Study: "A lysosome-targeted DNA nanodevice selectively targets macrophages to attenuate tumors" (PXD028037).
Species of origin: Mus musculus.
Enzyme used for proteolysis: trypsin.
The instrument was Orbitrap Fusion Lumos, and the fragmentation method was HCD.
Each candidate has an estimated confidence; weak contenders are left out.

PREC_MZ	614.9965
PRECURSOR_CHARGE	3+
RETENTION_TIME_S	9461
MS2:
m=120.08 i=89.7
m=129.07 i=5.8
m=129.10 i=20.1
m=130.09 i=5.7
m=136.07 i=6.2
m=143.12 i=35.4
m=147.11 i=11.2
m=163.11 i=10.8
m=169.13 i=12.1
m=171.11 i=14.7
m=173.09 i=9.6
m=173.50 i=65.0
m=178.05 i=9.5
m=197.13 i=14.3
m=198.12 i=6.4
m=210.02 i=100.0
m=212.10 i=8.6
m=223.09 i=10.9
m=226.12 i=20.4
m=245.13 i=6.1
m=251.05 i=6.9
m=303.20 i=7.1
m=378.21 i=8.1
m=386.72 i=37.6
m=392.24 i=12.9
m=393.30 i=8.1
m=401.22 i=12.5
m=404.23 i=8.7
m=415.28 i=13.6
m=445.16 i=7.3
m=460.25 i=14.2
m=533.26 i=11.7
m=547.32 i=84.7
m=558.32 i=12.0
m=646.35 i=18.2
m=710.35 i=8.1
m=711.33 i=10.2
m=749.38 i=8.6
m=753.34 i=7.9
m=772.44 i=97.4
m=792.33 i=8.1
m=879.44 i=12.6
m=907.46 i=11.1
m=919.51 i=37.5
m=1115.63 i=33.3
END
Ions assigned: y1 +K = 147.11 | y3 +GV = 303.20 | y5 +PF = 547.32 | y7 +PQ = 772.44 | y7²⁺ = 386.72 | y8 +F = 919.51 | y8²⁺ = 460.25 | y10 +PV = 1115.63 | y10²⁺ = 558.32 | b2 +GI = 171.11 | y1-H2O = 129.10 | y1-NH3 = 130.09 | y7-NH3²⁺ = 378.21 | b8-H2O = 710.35 | b8-NH3 = 711.33 | b10-NH3 = 907.46 | a2 = 143.12 | PV-CO internal = 169.13 | PV internal = 197.13 | PQ-CO internal = 198.12 | PQ internal = 226.12 | FP internal = 245.13 | PFGV internal = 401.22 | imm(F) = 120.08
Putative IDs: {"GILDGNSAPVFPQPFGVK": "probable"}
PTMs: none
Theoretical neutral mass: 1841.9676 Da
Intensity explained: 63%
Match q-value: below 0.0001
Protein's organism: Mus musculus
Stretches of unproven order: G1-I2, L3-A8, P9-V10, P12-Q13, P14-F15, G16-V17